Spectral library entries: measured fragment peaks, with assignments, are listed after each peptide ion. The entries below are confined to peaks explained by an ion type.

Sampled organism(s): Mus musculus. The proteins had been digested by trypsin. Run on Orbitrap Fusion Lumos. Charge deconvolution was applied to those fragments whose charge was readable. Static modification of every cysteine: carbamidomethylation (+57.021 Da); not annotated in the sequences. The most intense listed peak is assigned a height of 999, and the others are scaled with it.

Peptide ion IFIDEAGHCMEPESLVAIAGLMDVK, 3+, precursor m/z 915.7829
{199.108, 35} <int(EP-CO)>
{227.103, 124} <int(EP)>
{233.165, 116} <a2>
{246.182, 92} <y2>
{261.161, 140} <b2>
{296.125, 187} <int(PES-H2O)>
{314.135, 99} <int(PES)>
{361.209, 66} <y3>
{417.181, 35} <int(GLMD)>
{492.249, 79} <y4>
{662.355, 356} <y6>
{733.395, 306} <y7>
{765.335, 44} <b13 2+>
{846.473, 258} <y8>
{851.941, 52} <y16 2+>
{917.513, 518} <y9>
{1016.577, 229} <y10>
{1216.687, 50} <y12>
{1303.545, 999} <b11>
{1529.646, 49} <b13>
{1598.666, 195} <b14-H2O>
{1616.671, 133} <b14>
Estimated confidence: 0.99

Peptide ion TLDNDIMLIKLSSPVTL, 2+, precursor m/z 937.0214
{187.144, 820} <a2>
{215.139, 332} <b2>
{230.077, 124} <int(DN)>
{233.150, 437} <y2>
{330.166, 188} <b3>
{343.162, 134} <int(LDN)>
{345.105, 241} <int(DND)>
{444.211, 100} <b4>
{458.191, 162} <int(LDND)>
{541.229, 114} <b5-H2O>
{542.212, 159} <b5-NH3>
{559.238, 463} <b5>
{654.309, 105} <b6-H2O>
{655.299, 116} <b6-NH3>
{785.347, 76} <b7-H2O>
{826.509, 81} <y8-H2O>
{844.515, 466} <y8>
{916.443, 84} <b8>
{957.599, 369} <y9>
{1070.676, 536} <y10>
{1183.707, 149} <y11-H2O>
{1201.715, 999} <y11>
{1314.794, 148} <y12>
{1426.766, 93} <b13-H2O>
{1429.820, 134} <y13>
{1641.897, 86} <y15-NH3>
{1658.883, 118} <y15>
Estimated confidence: 0.99